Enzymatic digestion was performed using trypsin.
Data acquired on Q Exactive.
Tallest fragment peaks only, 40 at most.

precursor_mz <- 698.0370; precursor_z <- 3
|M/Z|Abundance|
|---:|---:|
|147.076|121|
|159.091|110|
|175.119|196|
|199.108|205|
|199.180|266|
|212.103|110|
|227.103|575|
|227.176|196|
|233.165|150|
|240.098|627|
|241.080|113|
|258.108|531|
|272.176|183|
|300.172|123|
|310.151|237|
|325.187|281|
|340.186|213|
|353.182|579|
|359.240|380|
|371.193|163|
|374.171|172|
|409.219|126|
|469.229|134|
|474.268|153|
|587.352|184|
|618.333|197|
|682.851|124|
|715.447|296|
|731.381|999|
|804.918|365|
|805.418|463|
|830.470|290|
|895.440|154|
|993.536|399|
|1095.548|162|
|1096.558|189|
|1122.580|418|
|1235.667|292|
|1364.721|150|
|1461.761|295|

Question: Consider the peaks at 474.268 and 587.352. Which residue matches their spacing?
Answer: Gap: 113.084 | Match: leucine or isoleucine (L/I) | Residue mass: 113.084

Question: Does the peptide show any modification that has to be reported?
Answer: Modifications to report: none.

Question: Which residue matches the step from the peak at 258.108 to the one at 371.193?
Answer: With a residue mass of 113.084, leucine or isoleucine (L/I) matches the gap of 113.085.

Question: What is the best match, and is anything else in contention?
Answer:
* EQIIFPEIEYDKIDALR 99%

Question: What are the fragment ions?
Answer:
ion	m/z
y1	175.119
y3	359.240
y4	474.268
y5	587.352
y6	715.447
y7	830.470
y8	993.536
y9	1122.580
y10	1235.667
y10++	618.333
y11++	682.851
y12	1461.761
y12++	731.381
y13++	804.918
b2	258.108
b3	371.193
b2-H2O	240.098
b2-NH3	241.080
b3-H2O	353.182
internal PE-CO	199.108
internal II-CO	199.180
internal PE	227.103
internal II	227.176
internal PEI	340.186
internal FPE	374.171
internal PEIE	469.229
y13++ isotope	805.418

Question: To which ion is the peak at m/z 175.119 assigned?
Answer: m/z 175.119 = y1; the last residue (R), charge 1+.

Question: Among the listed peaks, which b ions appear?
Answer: b2 and b3.

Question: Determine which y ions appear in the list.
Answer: y1, y3, y4, y5, y6, y7, y8, y9, y10, y11, y12 and y13.